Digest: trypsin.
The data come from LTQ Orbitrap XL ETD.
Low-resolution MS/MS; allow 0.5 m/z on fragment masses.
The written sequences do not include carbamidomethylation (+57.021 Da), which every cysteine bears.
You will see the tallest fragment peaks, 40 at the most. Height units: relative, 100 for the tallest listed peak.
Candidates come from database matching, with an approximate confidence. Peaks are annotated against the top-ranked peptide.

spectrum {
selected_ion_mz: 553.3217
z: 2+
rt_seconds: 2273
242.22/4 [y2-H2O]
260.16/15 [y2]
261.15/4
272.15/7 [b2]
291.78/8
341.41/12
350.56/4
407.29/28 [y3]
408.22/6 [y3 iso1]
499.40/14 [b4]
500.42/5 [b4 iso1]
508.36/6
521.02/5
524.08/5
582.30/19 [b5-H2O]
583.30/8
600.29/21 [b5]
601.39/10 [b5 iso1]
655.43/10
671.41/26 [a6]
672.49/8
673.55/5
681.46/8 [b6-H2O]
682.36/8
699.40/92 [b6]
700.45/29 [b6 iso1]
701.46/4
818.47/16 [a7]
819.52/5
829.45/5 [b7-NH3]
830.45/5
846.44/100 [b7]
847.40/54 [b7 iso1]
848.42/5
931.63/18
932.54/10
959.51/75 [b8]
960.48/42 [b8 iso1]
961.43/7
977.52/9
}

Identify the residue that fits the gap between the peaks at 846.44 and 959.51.
Delta = 113.07; match: leucine or isoleucine (L/I) (residue mass 113.08).

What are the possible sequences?
RDVQTVFLK [0.99]

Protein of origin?
RNA helicase (TCDM_04204, V5B1V6), residues 205 to 213.

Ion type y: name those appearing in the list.
y2 and y3.